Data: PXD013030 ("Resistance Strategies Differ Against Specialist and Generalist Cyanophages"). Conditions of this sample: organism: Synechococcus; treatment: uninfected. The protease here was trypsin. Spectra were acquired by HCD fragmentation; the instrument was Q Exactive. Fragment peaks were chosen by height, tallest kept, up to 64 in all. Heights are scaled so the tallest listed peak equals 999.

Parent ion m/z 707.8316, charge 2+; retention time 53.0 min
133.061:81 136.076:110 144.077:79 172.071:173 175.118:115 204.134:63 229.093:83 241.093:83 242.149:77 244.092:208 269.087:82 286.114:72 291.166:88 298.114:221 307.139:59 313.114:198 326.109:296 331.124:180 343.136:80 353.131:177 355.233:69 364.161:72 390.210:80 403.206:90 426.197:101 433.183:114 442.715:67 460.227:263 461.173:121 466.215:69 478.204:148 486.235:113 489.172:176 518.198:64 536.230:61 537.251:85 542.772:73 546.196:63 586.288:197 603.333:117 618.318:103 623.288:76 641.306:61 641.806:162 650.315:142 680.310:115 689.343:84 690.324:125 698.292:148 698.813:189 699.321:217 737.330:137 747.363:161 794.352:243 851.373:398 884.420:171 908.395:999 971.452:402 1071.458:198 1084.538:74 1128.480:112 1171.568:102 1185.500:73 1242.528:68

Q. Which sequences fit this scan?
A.
* DQSISHEEVTNR, confident

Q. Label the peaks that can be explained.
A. 175.118 = y1, 244.092 = b2, 313.114 = b3-H2O, 331.124 = b3, 390.210 = y3, 426.197 = b4-H2O, 442.715 = y7++, 542.772 = y9++, 586.288 = y10++, 618.318 = y5, 641.306 = y11-H2O++, 641.806 = y11-NH3++, 650.315 = y11++, 699.321 = precursor-NH3++, 747.363 = y6, 884.420 = y7, 971.452 = y8, 1084.538 = y9, 1171.568 = y10

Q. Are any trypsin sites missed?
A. There are none.

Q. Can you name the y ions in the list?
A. y1, y3, y5, y6, y7, y8, y9, y10 and y11.

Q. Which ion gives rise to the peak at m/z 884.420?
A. At m/z 884.420 the ion is y7, which denotes the last 7 residues (HEEVTNR), charge 1+.

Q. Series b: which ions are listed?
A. b2 and b3.